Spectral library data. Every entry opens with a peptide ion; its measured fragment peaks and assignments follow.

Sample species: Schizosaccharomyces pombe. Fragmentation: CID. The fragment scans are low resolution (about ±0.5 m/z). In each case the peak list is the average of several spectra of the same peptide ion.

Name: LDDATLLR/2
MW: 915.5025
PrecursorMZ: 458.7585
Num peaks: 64
175.2 85 y1
183.1 117
201.1 89 a2
229.1 253 b2
288.2 164 y2
302.2 38
330.2 25
335.8 33
344.2 142 b3
345.2 25
369.1 76
370.3 24
385.8 31
387.3 49
393.0 25
397.1 82 b4-H2O
398.3 24 b4-H2O 13C
401.3 309 y3
402.4 45
403.1 26
405.6 22
407.6 26
415.1 128 b4
417.0 22
423.3 64
424.3 35
426.4 35
427.3 38
431.6 67
432.5 41
470.1 23
480.2 40
498.1 90
502.3 593 y4
503.4 70 y4 13C
516.3 53 b5
540.3 31
547.6 25
549.7 22
555.5 39
561.6 25
573.4 283 y5
574.4 50 y5 13C
587.1 25
589.9 25
593.4 42
595.8 26
601.3 25
611.1 52
629.2 48
670.4 110 y6-H2O
671.3 32
673.4 27
688.4 999 y6
689.5 193 y6 13C
703.3 48
706.4 31
724.3 41 b7-H2O
742.3 39 b7
767.5 29
785.5 34 y7-H2O
803.4 151 y7
804.5 38 y7 13C
813.3 44
Estimated probability: 0.99

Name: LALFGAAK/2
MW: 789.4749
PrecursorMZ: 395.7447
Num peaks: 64
149.1 14
157.1 115 a2
183.1 14
185.1 219 b2
186.2 12
201.1 18
223.1 23
249.0 12
253.2 45
262.1 12
276.0 15
278.0 117
288.1 15
295.9 12
298.2 39 b3
303.6 40
304.3 25
322.0 53
333.2 13
337.1 12
339.1 13
340.0 21
342.4 14
346.3 88 y4
349.1 13
350.3 19
359.4 28
360.1 62
363.5 15
366.4 20
368.0 14
369.3 18
373.4 17
374.2 19
375.2 18
377.2 86
378.1 53
379.2 17
380.2 22
381.5 18
383.6 16
385.0 16
385.6 105
386.9 74 parent-H2O++
387.3 29
389.2 35
390.0 13
417.4 17
431.8 26
445.2 20
472.7 12
478.9 48
486.1 23
490.3 14
493.3 200 y5
494.3 32 y5 13C
515.3 26
545.4 14
555.4 17
589.3 25 y6-NH3
606.4 999 y6
607.4 168 y6 13C
677.4 97 y7
678.4 20 y7 13C
Estimated probability: 0.95